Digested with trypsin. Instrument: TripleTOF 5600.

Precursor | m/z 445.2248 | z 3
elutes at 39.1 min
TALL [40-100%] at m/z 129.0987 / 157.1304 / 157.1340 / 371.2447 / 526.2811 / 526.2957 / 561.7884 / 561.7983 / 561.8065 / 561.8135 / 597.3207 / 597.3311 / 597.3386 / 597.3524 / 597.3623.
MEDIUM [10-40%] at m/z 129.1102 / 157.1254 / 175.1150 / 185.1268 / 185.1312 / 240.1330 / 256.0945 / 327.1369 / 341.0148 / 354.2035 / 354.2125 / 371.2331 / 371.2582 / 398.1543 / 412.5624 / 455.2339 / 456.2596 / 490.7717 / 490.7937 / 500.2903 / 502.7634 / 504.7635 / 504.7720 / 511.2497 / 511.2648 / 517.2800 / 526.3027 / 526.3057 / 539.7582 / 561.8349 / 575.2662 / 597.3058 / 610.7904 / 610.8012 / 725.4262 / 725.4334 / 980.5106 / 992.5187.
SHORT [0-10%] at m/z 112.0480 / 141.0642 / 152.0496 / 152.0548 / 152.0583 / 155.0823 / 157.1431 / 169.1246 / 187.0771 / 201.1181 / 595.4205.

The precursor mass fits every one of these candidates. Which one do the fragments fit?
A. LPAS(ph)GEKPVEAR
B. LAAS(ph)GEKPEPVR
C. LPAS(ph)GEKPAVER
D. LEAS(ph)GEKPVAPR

Chosen: B (LAAS(ph)GEKPEPVR). Matched b and y ions: 1 for A, 9 for B, 1 for C and 1 for D.

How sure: firm, 99%
Peak labels:
m/z 597.3386: y5
m/z 526.2811: y10-H3PO4^2+
m/z 561.7983: y11-H3PO4^2+
m/z 157.1340: a2
m/z 371.2447: y3
m/z 185.1268: b2
m/z 490.7717: y9-H3PO4^2+
m/z 354.2125: y3-NH3
m/z 575.2662: y10^2+
m/z 610.7904: y11^2+
m/z 725.4334: y6
m/z 412.5624: prec-H3PO4^3+
m/z 456.2596: y8^2+
m/z 500.2903: y4
m/z 511.2497: b6-H3PO4
m/z 539.7582: y9^2+
m/z 980.5106: y9-H3PO4